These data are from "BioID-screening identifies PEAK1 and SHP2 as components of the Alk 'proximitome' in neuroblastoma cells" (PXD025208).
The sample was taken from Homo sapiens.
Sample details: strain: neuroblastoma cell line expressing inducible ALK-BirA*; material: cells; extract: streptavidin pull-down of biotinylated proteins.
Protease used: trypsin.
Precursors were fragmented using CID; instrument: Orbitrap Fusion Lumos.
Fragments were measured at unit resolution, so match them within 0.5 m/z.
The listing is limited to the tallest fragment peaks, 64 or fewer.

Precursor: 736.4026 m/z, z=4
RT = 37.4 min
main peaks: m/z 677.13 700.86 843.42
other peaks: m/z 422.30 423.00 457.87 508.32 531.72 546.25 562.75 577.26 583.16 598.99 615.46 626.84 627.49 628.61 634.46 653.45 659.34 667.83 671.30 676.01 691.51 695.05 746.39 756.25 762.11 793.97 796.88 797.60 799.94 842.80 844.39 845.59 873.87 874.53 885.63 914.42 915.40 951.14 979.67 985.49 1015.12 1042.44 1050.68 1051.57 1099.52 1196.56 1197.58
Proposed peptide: [+304.2071]-K[+304.2071]HHLQPENPGPGGAAPSLEQNR (confidence 99%)
Modifications: a TMTpro tag on the N-terminus and a TMTpro tag on K1
Elemental formula: C115[13C]14H206N36[15N]4O38
Theoretical neutral mass: 2941.5768 Da
Matched intensity: 82%
Bond coverage: 10 of 21
Protein's organism: Homo sapiens
Neutral mass: 2941.581 Da
Interpreted peaks: 746.39 = y(6), 843.42 = y(7), 422.30 = y(7)(2+), 914.42 = y(8), 457.87 = y(8)(2+), 1042.44 = y(10), 1099.52 = y(11), 1196.56 = y(12), 598.99 = y(12)(2+), 676.01 = y(14)(2+), 874.53 = b(2), 626.84 = b(5)(2+), 796.88 = b(8)(2+), 873.87 = b(10)(2+), 653.45 = b(13)(3+), 1015.12 = b(14)(2+), 677.13 = b(14)(3+), 1050.68 = b(15)(2+), 700.86 = b(15)(3+), 844.39 = y(7) 13C, 915.40 = y(8) 13C, 1197.58 = y(12) 13C